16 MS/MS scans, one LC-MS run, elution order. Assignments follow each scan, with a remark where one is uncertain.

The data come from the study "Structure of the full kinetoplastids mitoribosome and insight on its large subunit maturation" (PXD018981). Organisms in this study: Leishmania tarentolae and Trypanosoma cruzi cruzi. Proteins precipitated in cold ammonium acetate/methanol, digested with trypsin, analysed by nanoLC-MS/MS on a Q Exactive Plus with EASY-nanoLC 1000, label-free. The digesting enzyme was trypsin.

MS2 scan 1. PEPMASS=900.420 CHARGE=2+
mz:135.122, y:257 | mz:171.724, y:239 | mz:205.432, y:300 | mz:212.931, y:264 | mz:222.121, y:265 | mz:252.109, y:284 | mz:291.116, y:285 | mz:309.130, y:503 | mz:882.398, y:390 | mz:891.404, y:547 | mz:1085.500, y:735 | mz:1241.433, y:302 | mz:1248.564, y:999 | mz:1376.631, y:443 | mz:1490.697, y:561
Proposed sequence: GNHNKYMYNQSTVSR via the M+1 peak [60%]
What each peak is:
252.109 int. NH
291.116 b3-H2O
309.130 b3
891.404 prec-NH3++
1085.500 y9
1248.564 y10
1490.697 y12

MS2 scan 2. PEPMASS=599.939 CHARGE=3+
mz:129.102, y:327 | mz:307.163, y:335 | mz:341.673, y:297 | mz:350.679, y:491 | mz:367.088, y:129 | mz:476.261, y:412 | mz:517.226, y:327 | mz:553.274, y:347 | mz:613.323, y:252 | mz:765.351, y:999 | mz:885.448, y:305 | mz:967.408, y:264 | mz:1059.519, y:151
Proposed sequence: RYVGHSMSDPDSQYR [90%]
Calculated monoisotopic mass: 1796.7900 Da | Cleavage: one end was not made by the enzyme | Order not shown by the fragments: R1-G4, S8-D9, P10-D11, S12-R15
What each peak is:
307.163 b5++
341.673 b6-H2O++
350.679 b6++
476.261 b4
517.226 b9++
553.274 y4
613.323 b5
765.351 y6
967.408 y8

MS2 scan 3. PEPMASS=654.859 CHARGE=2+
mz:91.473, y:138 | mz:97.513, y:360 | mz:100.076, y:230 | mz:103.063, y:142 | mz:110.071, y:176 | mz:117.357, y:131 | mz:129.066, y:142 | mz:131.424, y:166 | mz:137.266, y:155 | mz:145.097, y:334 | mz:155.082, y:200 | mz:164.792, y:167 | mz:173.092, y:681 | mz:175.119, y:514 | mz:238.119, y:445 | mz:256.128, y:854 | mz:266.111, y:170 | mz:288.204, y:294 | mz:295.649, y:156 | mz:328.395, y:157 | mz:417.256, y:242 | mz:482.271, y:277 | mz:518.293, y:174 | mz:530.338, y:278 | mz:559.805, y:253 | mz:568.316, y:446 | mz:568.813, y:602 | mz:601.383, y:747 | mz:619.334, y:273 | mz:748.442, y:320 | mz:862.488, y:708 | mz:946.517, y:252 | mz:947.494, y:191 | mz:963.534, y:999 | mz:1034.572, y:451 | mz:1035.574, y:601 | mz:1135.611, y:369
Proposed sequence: ATTATNFALNKR via the M+1 peak [99%]
Calculated monoisotopic mass: 1306.6993 Da | Species: Trypanosoma cruzi | Order not shown by the fragments: A1-T2, N10-K11
What each peak is:
145.097 a2
155.082 b2-H2O
173.092 b2
175.119 y1
256.128 b3-H2O
417.256 y3
482.271 y8++
530.338 y4
559.805 y10-NH3++
568.316 y10++
568.813 y10++ isotope
601.383 y5
748.442 y6
862.488 y7
946.517 y8-NH3
963.534 y8
1034.572 y9
1035.574 y9 isotope
1135.611 y10

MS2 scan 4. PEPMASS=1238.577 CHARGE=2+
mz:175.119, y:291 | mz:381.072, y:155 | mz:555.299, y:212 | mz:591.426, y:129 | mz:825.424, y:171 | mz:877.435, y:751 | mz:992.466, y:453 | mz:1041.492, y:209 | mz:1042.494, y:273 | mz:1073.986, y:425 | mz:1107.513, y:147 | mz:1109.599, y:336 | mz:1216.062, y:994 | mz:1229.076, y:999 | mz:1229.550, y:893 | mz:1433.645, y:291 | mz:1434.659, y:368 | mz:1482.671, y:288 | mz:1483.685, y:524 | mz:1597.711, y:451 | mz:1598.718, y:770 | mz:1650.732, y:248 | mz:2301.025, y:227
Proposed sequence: TLNPRNESEPTQDDTGSLSQER via the M+2 peak [90%]
Calculated monoisotopic mass: 2473.1317 Da | Order not shown by the fragments: T1-E7, S8-E9, P10-Q12, T15-E21
What each peak is:
175.119 y1
825.424 b7
877.435 y8
992.466 y9
1041.492 b9
1042.494 b9 isotope
1107.513 y10
1229.076 prec-NH3++
1433.645 y13
1434.659 y13 isotope
1482.671 b13
1483.685 b13 isotope
1597.711 b14
1598.718 b14 isotope

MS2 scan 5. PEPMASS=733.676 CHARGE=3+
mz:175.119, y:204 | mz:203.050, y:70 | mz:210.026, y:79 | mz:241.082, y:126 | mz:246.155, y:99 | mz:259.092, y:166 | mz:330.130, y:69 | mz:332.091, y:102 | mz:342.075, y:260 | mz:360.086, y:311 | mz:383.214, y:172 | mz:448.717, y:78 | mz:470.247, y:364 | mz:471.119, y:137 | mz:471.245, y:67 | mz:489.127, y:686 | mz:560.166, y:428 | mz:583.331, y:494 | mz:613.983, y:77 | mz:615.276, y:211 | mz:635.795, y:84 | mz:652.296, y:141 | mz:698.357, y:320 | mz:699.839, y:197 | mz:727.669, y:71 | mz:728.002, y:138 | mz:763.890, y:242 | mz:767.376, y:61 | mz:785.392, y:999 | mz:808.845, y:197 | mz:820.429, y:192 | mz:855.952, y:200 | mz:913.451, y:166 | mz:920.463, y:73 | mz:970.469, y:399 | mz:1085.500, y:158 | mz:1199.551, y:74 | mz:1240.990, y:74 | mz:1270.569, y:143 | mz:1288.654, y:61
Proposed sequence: C[+39.9949]SEEALKKANDGQSDLSHAR [70%]
What each peak is:
175.119 y1
203.050 a2
241.082 int. EE-H2O
246.155 y2
259.092 int. EE
330.130 int. EEA
332.091 a3
342.075 b3-H2O
360.086 b3
383.214 y3
448.717 y8-NH3++
470.247 y4
471.119 b4-H2O
489.127 b4
560.166 b5
583.331 y5
613.983 y17+++
615.276 b11++
635.795 y12++
698.357 y6
699.839 y13++
727.669 prec-H2O+++
728.002 prec-NH3+++
763.890 y14++
767.376 y7-H2O
785.392 y7
808.845 b15++
820.429 y15++
855.952 y16++
913.451 y8
920.463 y17++
970.469 y9
1085.500 y10
1199.551 y11
1270.569 y12

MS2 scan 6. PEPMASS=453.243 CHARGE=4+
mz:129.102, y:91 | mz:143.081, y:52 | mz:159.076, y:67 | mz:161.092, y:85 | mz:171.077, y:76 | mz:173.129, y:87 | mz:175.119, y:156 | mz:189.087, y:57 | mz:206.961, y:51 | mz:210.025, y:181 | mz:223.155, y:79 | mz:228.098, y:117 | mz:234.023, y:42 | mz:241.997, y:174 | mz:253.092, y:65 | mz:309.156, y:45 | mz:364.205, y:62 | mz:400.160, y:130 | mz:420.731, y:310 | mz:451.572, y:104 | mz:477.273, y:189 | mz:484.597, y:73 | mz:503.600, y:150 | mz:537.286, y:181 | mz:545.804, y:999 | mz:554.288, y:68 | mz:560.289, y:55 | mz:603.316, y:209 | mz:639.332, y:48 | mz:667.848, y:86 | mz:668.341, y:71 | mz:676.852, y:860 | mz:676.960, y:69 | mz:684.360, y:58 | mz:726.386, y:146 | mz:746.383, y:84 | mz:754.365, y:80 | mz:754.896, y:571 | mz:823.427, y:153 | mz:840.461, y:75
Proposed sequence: ISTGVFDHLPFQHRR [99%]
Calculated monoisotopic mass: 1808.9434 Da | Cleavage: one end was not made by the enzyme | Order not shown by the fragments: I1-S2, P10-R14
What each peak is:
159.076 int. TG
161.092 int. ST-CO
171.077 int. ST-H2O
173.129 a2
175.119 y1
189.087 int. ST
253.092 int. DH
364.205 y8+++
400.160 int. FDH
420.731 y6++
451.572 y10+++
477.273 y7++
484.597 y11+++
503.600 y12+++
537.286 y13+++
545.804 y8++
603.316 y9++
667.848 y10-H2O++
668.341 y10-NH3++
676.852 y10++
726.386 y11++
746.383 y12-NH3++
754.896 y12++
823.427 y6-NH3
840.461 y6

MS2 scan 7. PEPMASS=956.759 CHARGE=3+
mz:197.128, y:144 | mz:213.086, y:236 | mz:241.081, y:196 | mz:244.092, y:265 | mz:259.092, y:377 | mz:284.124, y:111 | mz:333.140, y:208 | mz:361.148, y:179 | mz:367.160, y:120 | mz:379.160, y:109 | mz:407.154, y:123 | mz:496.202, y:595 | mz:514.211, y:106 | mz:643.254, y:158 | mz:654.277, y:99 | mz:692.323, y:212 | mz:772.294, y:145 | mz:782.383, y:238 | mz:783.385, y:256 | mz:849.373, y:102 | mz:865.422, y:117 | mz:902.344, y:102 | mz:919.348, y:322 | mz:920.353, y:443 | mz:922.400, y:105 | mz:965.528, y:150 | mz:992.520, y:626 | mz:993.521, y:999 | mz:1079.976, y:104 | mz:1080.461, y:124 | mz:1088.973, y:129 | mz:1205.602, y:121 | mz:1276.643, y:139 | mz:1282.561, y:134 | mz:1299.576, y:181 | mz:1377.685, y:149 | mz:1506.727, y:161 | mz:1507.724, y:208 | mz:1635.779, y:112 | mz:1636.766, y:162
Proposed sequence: QLHEKSTDDTGSPDWYTGASPVYN[+0.9840]GAA [55%]
What each peak is:
244.092 int. N[+0.9840]GA
333.140 y4
407.154 int. YN[+0.9840]GA
496.202 y5
692.323 y7
849.373 b15++
1079.976 b20-H2O++
1080.461 b20-NH3++
1088.973 b20++
1282.561 b12-NH3
1299.576 b12

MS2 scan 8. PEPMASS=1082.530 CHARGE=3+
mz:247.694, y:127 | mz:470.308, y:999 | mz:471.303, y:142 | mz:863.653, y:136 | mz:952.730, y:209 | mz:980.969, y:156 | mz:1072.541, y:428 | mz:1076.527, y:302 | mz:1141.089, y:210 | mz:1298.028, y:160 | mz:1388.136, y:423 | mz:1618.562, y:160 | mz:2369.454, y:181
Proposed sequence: AWLYEDSVHPHGEKNPRPLC[+57.0215]WSDPVVR via the M+1 peak [60%]
What each peak is:
470.308 y4
1072.541 y18++
1076.527 prec-NH3+++
1141.089 y19++
1388.136 b23++

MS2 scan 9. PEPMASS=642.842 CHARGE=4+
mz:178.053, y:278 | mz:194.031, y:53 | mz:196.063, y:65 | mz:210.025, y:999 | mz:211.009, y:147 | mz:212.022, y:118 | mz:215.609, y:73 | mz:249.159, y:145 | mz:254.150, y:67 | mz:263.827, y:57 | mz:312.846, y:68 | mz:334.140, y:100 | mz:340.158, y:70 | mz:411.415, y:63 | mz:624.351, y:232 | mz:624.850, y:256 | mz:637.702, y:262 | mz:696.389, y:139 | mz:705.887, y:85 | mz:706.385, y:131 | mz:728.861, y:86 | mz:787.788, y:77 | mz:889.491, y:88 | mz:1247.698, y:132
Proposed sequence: LYTSYYPGVLYPNQLVQHKQR via the M+1 peak [60%]
What each peak is:
249.159 a2
624.351 y10++
624.850 y10++ isotope
696.389 y5
705.887 y11++
706.385 y11++ isotope
1247.698 y10

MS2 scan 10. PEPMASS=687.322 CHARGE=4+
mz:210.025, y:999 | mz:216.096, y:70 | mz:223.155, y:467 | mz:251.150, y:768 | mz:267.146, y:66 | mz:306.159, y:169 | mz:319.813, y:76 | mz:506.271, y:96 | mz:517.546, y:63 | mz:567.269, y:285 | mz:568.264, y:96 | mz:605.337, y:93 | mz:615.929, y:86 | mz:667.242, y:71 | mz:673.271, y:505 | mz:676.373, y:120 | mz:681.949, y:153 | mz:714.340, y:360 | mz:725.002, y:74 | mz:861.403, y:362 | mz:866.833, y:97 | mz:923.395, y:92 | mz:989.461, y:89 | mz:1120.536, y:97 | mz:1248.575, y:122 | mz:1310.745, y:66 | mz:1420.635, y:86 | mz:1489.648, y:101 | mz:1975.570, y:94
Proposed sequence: HLPGTVAMAHSGPNQN[+0.9840]GSQFFFNMR [70%]; alternatively HLPGTVAMAHSGPN[+0.9840]QNGSQFFFNMR [15%]
What each peak is (first sequence):
216.096 int. SQ
223.155 a2
251.150 b2
306.159 y2
506.271 b5
567.269 y4
605.337 b6
676.373 b7
714.340 y5
861.403 y6
989.461 y7
1248.575 y23++

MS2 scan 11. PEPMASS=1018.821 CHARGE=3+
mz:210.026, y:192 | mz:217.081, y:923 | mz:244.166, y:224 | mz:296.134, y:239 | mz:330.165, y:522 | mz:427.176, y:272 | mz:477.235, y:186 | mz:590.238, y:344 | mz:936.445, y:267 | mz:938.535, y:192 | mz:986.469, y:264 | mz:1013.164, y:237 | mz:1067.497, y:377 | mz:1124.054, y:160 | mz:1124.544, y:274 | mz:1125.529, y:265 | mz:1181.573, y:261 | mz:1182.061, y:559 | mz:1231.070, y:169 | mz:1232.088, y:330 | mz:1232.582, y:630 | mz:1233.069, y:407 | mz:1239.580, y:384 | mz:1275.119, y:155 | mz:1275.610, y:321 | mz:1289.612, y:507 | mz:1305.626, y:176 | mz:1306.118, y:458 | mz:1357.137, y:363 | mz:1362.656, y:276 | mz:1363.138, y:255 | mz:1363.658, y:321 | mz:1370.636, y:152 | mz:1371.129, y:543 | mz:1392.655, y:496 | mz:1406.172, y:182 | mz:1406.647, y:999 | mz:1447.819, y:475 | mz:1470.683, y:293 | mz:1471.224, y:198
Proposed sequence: SELFTDIYVGEQYEHRTTQGTVYAKP + a sodium ion in place of a proton (+21.982 Da) (site open) [40%]
What each peak is:
217.081 b2
244.166 y2
330.165 b3
477.235 b4
1013.164 prec-NH3+++
1125.529 b10
1181.573 y20++
1231.070 b21-NH3++
1239.580 b21++
1289.612 y22++
1363.138 y23++
1370.636 b23++
1406.172 b24++

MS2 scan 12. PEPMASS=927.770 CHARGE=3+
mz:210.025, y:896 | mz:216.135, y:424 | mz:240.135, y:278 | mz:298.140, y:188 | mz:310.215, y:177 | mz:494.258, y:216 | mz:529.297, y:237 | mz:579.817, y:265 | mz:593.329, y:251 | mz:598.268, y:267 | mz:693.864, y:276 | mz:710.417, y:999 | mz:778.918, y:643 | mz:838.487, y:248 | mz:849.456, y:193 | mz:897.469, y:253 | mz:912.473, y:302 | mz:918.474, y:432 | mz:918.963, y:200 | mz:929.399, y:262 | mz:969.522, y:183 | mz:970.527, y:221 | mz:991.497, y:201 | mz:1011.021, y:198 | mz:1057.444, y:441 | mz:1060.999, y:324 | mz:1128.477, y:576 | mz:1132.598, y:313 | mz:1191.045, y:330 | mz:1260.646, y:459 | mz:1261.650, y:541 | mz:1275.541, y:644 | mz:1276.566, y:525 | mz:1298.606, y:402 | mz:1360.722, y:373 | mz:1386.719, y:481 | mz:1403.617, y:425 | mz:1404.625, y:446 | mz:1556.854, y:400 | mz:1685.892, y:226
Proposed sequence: ALSKEMMSIQEKQFAQEAMYMER via the M+2 peak [90%]
Calculated monoisotopic mass: 2778.2849 Da | Order not shown by the fragments: A1-E5, M6-I9, Q10-K12, E17-M19, Y20-R23
What each peak is:
529.297 b5
598.268 y4
929.399 y7
991.497 b9
1057.444 y8
1128.477 y9
1275.541 y10
1403.617 y11
1404.625 y11 isotope

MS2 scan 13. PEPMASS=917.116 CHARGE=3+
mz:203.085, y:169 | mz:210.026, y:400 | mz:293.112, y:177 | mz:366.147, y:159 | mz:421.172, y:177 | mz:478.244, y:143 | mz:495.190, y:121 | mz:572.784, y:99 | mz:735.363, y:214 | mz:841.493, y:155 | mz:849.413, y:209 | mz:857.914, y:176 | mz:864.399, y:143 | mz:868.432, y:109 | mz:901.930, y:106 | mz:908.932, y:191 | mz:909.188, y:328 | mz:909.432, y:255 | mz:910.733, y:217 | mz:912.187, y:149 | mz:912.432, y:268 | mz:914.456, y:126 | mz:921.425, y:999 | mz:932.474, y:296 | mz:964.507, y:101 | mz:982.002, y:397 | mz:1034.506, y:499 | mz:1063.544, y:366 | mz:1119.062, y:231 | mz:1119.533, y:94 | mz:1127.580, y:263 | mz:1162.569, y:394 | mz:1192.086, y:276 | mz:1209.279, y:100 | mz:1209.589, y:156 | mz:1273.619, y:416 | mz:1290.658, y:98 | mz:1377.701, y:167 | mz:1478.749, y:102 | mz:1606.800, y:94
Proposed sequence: AMYEQYVKEQTSKQLGEWATAMR via the M+1 peak [90%]
Calculated monoisotopic mass: 2747.3047 Da | Order not shown by the fragments: A1-M2, W18-A19, T20-R23
What each peak is:
203.085 b2
293.112 int. YE
366.147 b3
421.172 int. YEQ
478.244 y4
495.190 b4
572.784 y10-H2O++
735.363 y6
849.413 y21+++
857.914 b14++
864.399 y7
868.432 y15++
914.456 b15++
921.425 y8
932.474 y16++
982.002 y17++
1034.506 y9
1063.544 y18++
1119.062 y19-NH3++
1127.580 y19++
1162.569 y10
1192.086 y20++
1273.619 y21++
1290.658 y11
1377.701 y12
1478.749 y13
1606.800 y14

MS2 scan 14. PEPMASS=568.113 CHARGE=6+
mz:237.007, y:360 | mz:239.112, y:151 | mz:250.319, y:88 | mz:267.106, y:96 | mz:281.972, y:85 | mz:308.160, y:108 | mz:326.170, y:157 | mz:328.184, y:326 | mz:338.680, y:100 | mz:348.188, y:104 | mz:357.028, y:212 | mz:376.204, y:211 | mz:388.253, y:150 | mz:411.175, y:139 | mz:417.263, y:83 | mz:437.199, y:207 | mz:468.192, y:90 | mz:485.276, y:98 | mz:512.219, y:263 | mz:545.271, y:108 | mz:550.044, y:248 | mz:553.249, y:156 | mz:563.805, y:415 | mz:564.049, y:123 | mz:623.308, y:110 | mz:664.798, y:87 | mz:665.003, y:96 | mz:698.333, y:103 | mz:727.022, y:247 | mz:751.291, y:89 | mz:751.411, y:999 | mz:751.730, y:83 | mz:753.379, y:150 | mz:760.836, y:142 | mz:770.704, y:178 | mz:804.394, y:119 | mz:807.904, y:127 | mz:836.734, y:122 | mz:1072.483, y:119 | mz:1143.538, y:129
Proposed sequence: SWHTPLSSPTMWEREVQYAEHVPEHLGAK via the M+1 peak [60%]
What each peak is:
308.160 int. VPE-H2O
326.170 int. VPE
376.204 y7++
388.253 y4
411.175 b3
485.276 y9-H2O++
512.219 b4
751.411 y7

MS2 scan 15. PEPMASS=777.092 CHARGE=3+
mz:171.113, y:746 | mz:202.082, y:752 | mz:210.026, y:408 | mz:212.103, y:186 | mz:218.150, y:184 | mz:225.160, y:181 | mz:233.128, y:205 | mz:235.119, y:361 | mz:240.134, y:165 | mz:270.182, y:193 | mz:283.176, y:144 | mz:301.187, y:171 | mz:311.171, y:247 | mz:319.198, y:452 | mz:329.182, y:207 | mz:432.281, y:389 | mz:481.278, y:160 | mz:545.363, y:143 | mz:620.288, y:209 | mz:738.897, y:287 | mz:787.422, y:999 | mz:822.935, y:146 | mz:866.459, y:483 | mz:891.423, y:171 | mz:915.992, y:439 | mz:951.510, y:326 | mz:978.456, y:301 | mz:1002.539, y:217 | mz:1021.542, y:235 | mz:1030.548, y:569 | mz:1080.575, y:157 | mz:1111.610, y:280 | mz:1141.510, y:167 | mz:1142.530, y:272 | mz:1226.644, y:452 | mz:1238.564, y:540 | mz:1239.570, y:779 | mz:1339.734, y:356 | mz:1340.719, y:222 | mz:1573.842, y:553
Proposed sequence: GLVGTAVSAPHLN[+0.9840]GSQFFILTAK [98%]
Calculated monoisotopic mass: 2328.2478 Da | Order not shown by the fragments: G1-L2, G4-T5, G14-F18, A22-K23
What each peak is:
171.113 b2
218.150 y2
235.119 int. PH
270.182 b3
301.187 y3-H2O
319.198 y3
329.182 int. VGTA
432.281 y4
481.278 b6-H2O
545.363 y5
738.897 y13++
787.422 y14++
822.935 y15++
866.459 y16++
915.992 y17++
951.510 y18++
1021.542 y20-H2O++
1030.548 y20++
1111.610 y10
1226.644 y11
1339.734 y12
1573.842 y14

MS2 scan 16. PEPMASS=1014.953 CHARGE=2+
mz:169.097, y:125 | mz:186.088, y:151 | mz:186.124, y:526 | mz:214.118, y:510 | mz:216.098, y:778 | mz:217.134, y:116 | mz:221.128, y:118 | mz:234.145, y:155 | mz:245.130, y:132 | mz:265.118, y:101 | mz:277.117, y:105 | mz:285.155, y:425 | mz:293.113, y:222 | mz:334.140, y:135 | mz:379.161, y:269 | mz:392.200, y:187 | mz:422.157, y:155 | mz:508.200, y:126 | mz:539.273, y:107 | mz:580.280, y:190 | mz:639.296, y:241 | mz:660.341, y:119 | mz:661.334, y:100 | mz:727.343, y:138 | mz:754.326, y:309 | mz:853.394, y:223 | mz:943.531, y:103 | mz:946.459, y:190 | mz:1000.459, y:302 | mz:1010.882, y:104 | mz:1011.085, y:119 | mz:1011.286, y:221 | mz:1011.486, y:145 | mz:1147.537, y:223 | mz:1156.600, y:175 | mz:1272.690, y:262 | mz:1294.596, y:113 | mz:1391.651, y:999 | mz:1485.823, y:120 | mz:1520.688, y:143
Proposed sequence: TNYEEPFFFVDFEESK via the M+1 peak [99%]
Calculated monoisotopic mass: 2026.8836 Da | Order not shown by the fragments: T1-N2, F12-E14, S15-K16
What each peak is:
216.098 b2
217.134 int. PF-CO
234.145 y2
245.130 int. PF
265.118 int. YE-CO
277.117 int. FE
293.113 int. YE
379.161 b3
422.157 int. YEE
508.200 b4
639.296 y5
754.326 y6
853.394 y7
1000.459 y8
1147.537 y9
1294.596 y10
1391.651 y11
1520.688 y12